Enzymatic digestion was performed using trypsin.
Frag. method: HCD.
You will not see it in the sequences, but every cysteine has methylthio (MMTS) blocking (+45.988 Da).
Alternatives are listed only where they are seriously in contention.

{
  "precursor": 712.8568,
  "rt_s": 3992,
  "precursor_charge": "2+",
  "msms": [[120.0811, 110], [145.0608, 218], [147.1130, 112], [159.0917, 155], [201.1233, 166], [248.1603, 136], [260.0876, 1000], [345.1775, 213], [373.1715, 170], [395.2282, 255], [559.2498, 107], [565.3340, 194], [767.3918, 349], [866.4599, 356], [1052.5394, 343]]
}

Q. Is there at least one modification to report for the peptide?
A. None.

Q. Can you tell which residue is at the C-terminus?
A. That is lysine (K).

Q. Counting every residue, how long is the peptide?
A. 13 amino acid residues.

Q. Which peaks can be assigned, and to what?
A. 120.0811 = Imm-F | 145.0608 = b2 | 147.1130 = y1 | 159.0917 = Imm-W | 248.1603 = y2 | 260.0876 = b3 | 345.1775 = a4 | 373.1715 = b4 | 395.2282 = y3 | 559.2498 = b5 | 565.3340 = y5 | 767.3918 = y7 | 866.4599 = y8 | 1052.5394 = y9

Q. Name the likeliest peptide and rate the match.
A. SGDIWVSDGIFTK
Confidence in the match: 99%

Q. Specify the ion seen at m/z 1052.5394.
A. The peak at m/z 1052.5394 is assigned to y9, which represents the last 9 residues (WVSDGIFTK), charge 1+.

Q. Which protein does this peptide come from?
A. Abnormal cell migration protein 18-like fibronectin type I domain-containing protein (CELE_T10G3.3, P92020, Caenorhabditis elegans), residues 233 to 245.

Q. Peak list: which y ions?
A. y1, y2, y3, y5, y7, y8 and y9.